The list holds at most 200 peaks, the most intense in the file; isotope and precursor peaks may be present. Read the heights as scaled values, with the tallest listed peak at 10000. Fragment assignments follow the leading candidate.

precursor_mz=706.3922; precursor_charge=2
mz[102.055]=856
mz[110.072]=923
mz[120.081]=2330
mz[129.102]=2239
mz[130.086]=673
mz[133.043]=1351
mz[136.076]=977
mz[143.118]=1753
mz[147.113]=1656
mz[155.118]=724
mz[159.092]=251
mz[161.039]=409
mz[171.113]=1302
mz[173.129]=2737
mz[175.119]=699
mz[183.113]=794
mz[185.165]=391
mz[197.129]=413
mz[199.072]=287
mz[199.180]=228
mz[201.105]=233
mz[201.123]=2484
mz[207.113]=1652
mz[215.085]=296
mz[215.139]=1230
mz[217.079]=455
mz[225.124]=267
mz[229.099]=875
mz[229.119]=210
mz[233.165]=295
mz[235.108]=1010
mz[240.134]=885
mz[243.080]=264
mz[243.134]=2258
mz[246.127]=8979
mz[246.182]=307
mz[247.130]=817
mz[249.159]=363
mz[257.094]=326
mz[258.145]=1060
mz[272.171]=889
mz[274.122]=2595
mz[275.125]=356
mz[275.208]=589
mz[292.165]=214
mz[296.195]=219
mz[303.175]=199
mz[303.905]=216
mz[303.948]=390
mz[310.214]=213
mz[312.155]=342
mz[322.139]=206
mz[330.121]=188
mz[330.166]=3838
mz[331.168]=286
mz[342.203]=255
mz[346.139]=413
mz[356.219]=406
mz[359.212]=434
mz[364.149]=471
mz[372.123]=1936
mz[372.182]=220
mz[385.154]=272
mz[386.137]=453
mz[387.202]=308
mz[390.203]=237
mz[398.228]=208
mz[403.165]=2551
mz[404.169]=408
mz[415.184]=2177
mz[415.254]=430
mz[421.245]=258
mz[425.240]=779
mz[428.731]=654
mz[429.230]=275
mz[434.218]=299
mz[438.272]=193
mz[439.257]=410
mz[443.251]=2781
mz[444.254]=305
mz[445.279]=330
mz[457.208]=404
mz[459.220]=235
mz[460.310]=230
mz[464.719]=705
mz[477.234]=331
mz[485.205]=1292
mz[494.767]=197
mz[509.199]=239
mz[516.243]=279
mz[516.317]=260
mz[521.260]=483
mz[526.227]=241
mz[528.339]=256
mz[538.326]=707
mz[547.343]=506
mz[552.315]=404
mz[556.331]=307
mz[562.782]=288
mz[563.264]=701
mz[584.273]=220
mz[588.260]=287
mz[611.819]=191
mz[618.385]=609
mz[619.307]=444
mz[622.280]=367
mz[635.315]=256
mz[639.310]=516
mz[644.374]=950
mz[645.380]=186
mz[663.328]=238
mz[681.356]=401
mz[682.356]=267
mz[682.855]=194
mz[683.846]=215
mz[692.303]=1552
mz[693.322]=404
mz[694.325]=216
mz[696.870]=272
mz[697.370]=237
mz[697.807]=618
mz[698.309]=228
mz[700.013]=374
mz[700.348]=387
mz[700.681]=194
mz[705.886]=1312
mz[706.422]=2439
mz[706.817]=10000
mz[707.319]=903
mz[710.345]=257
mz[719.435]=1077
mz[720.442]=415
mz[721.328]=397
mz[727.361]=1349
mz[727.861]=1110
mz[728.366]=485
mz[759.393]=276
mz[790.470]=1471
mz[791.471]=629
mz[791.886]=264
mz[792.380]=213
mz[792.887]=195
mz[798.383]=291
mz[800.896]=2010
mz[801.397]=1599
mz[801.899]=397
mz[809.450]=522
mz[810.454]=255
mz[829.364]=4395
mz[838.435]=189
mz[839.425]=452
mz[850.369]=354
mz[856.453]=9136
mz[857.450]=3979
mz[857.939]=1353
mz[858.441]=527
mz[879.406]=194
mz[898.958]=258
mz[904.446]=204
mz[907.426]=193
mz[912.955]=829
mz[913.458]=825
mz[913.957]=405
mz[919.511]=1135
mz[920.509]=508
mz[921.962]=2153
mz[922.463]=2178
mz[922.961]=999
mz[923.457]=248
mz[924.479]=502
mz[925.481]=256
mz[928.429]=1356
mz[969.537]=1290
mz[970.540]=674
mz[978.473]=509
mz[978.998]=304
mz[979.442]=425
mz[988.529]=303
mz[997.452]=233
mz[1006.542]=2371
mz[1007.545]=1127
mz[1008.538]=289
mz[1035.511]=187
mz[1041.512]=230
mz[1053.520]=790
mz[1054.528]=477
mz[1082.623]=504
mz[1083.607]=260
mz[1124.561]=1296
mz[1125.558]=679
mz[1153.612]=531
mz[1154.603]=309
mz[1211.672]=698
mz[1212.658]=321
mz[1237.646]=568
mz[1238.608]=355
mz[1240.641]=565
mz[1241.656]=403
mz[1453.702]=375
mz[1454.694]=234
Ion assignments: Imm-E (102.055) | y1-H2O (129.102) | y1-NH3 (130.086) | y1 (147.113) | a2 (173.129) | b2-H2O (183.113) | b2 (201.123) | b3-H2O (312.155) | b3 (330.166) | b3 13C (331.168) | int VEL (342.203) | int ELL (356.219) | a4 (415.254) | b4-H2O (425.240) | y9++ (428.731) | y9++ 13C (429.230) | int LLPD (439.257) | b4 (443.251) | b4 13C (444.254) | y4 (445.279) | y5 (516.317) | int PDGAAN (526.227) | a5 (528.339) | b5-H2O (538.326) | b5 (556.331) | y7 (644.374) | y7 13C (645.380) | y9-NH3 (839.425) | y9 (856.453) | y9 13C (857.450) | y10 (969.537) | y10 13C (970.540) | y11 (1082.623) | y12 (1211.672)
Sequences that fit:
#1 TVELLPDGAANLAK	99%
Chemical formula: C62H106N16O21
Calculated monoisotopic mass: 1410.7718 Da
Precursor mass error: -1.4 ppm
Intensity explained: 25%
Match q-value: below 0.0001
Source protein: Coiled-coil domain-containing protein 22 (Ccdc22, Q9JIG7)
Residues the ladder does not order: T1-V2, P6-D7, G8-A9, N11-A13
Probably co-isolated: C[Carbamidomethyl]LELFSELAEDKENYKK (3+), giving b2 (274.122) | y2 (275.208) | b3 (403.165) | y3 (438.272) | y4 (552.315) | y5 (681.356) | y6 (809.450) | y7 (924.479) | y8 (1053.520) | y9 (1124.561) | y10 (1237.646)

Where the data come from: The sample analysed here came from Mus musculus. Experimental condition: genotype: wild type; health: healthy. Digestion protease: trypsin. The spectra come from Q Exactive HF-X, and fragmentation was by HCD.